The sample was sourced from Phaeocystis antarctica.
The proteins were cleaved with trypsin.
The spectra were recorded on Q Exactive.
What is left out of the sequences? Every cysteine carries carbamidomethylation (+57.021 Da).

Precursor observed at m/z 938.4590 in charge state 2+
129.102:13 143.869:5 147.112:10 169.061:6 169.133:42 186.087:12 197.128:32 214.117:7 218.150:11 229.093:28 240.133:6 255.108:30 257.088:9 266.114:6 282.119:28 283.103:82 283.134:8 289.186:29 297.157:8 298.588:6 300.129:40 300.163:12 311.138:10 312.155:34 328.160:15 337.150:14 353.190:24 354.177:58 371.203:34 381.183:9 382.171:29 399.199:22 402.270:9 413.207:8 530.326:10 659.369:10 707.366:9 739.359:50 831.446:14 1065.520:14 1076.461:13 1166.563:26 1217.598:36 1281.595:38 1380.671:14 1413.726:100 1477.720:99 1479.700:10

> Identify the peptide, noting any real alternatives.
ANGGVPVDTSM[Oxidation]TAEQLAAK
Assignment confidence: firm

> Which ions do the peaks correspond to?
147.112 y1+ | 218.150 y2+ | 289.186 y3+ | 402.270 y4+ | 530.326 y5+ | 659.369 y6+ | 831.446 y8+ | 1065.520 y10+ | 1166.563 y11+ | 1281.595 y12+ | 1380.671 y13+ | 1477.720 y14+ | 739.359 y14++ | 186.087 b2+ | 300.129 b4+ | 399.199 b5+ | 129.102 y1-H2O+ | 1217.598 y12-CH4SO+ | 1413.726 y14-CH4SO+ | 707.366 y14-CH4SO++ | 169.061 b2-NH3+ | 282.119 b4-H2O+ | 283.103 b4-NH3+ | 381.183 b5-H2O+ | 382.171 b5-NH3+ | 371.203 a5+ | 169.133 int(VP-CO) | 197.128 int(VP) | 214.117 int(GGV) | 229.093 int(NGG) | 312.155 int(PVD) | 328.160 int(NGGV)

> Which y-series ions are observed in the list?
y1, y2, y3, y4, y5, y6, y8, y10, y11, y12, y13 and y14.

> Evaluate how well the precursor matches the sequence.
The deviation from the calculated m/z of 938.4595 is -0.5 ppm.

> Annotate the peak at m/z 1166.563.
The identity of the m/z 1166.563 peak is y11+: the last 11 residues (TSMTAEQLAAK), charge 1+.

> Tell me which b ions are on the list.
b2, b4 and b5.